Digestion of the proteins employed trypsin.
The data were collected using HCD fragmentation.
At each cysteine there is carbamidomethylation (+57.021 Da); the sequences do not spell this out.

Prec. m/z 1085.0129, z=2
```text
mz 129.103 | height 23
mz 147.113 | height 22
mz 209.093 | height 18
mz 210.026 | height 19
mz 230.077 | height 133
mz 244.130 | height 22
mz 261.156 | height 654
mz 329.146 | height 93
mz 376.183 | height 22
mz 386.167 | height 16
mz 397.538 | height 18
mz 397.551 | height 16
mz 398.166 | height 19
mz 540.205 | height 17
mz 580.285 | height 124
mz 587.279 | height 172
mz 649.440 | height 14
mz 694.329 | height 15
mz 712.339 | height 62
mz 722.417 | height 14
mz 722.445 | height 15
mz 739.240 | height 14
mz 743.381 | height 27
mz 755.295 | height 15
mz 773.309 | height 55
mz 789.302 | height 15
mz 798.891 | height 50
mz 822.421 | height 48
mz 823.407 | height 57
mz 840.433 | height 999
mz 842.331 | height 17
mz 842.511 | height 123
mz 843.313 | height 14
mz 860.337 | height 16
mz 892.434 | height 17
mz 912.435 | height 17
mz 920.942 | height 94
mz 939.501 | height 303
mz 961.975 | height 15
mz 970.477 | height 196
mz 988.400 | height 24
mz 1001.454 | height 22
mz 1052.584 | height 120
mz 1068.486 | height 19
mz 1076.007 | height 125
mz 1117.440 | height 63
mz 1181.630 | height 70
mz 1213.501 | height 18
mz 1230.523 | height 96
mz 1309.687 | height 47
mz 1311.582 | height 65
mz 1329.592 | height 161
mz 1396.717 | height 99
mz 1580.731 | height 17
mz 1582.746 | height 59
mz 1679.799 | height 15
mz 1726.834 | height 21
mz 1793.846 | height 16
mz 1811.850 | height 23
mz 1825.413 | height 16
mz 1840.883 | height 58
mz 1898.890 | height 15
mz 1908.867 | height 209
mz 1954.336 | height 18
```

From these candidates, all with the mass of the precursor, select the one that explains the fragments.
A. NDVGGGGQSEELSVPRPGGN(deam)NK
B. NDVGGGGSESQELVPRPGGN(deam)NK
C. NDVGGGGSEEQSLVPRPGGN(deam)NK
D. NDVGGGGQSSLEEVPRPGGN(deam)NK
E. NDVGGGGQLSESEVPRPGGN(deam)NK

Answer: B
The b and y ion matches total 21 for A, 29 for B, 25 for C, 21 for D and 21 for E.

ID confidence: 0.99
Matched peaks: {"y(1)-H2O": 129.103, "y(1)": 147.113, "b(2)": 230.077, "y(2)-NH3": 244.130, "y(2)": 261.156, "b(3)": 329.146, "y(3)": 376.183, "b(4)": 386.167, "b(7)-NH3": 540.205, "PRPGGN(deam) internal": 580.285, "y(6)": 587.279, "y(7)": 743.381, "b(9)-H2O": 755.295, "b(9)": 773.309, "y(8)-NH3": 823.407, "y(8)": 840.433, "b(10)-H2O": 842.331, "b(10)-NH3": 843.313, "b(10)": 860.337, "y(18)^2": 892.434, "y(19)-NH3^2": 912.435, "y(19)^2": 920.942, "y(9)": 939.501, "y(20)^2": 970.477, "b(11)": 988.400, "y(10)": 1052.584, "prec-H2O^2": 1076.007, "b(12)": 1117.440, "y(11)": 1181.630, "b(13)-NH3": 1213.501, "b(13)": 1230.523, "y(12)": 1309.687, "b(14)-H2O": 1311.582, "b(14)": 1329.592, "y(13)": 1396.717, "b(16)": 1582.746, "b(17)": 1679.799, "y(17)": 1726.834, "b(19)": 1793.846, "y(19)": 1840.883, "b(20)": 1908.867}